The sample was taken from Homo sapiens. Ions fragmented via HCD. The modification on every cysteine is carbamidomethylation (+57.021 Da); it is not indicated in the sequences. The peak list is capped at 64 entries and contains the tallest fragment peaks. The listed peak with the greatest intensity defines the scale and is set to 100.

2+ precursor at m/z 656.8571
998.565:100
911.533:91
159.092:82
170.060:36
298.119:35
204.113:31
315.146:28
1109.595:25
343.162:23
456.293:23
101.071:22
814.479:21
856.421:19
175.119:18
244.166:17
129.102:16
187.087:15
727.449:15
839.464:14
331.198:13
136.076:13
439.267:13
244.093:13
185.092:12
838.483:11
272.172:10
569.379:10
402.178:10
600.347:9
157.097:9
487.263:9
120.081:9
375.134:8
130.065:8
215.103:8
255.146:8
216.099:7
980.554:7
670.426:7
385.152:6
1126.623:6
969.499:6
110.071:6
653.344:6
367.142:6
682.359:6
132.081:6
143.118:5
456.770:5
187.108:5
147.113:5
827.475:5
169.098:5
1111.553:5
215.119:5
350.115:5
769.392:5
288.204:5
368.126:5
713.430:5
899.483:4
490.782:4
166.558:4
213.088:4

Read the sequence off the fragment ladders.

For the precursor at m/z 656.8571 in charge state 2+, the neutral mass is 1311.700 Da.

Here is the y series, read from the C-terminus and starting from water plus a proton (19.018):
y1 175.119: +156.101 = R
y2 288.204: +113.085 = L/I
y4 456.293: +168.089 = maybe A + P; order not shown
y5 569.379: +113.086 = L/I
y6 670.426: +101.047 = T
y7 727.449: +57.023 = G
y8 814.479: +87.030 = S
y9 911.533: +97.054 = P
y10 998.565: +87.032 = S
y11 1126.623: +128.058 = Q
Last y ion to MH+: 186.08 = W

In the b series, reading runs from the N-terminus and begins at a proton (1.007):
b2 315.146: +314.139 = maybe Q + W; order not shown
b3 402.178: +87.032 = S

The steps fix WQSPSGTL[168.089]LR, where a mass stands for residues that they leave open. L stands for leucine or isoleucine, which have the same mass.

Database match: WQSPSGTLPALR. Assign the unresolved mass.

PA accounts for the 168.089 gap (calc. 168.090).
Calculated mass 1311.694 Da; observed 1311.700 Da.

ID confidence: 0.99
Peak annotations: {"101.071": "immonium Q", "157.097": "int(SP-CO)", "159.092": "immonium W", "169.098": "int(PA)", "175.119": "y1", "185.092": "int(SP)", "216.099": "int(QS)", "288.204": "y2", "298.119": "b2-NH3", "315.146": "b2", "343.162": "int(PSGT)", "385.152": "b3-NH3", "402.178": "b3", "439.267": "y4-NH3", "456.293": "y4", "490.782": "y10-H2O++", "569.379": "y5", "670.426": "y6", "727.449": "y7", "814.479": "y8", "911.533": "y9", "980.554": "y10-H2O", "998.565": "y10", "1109.595": "y11-NH3", "1126.623": "y11"}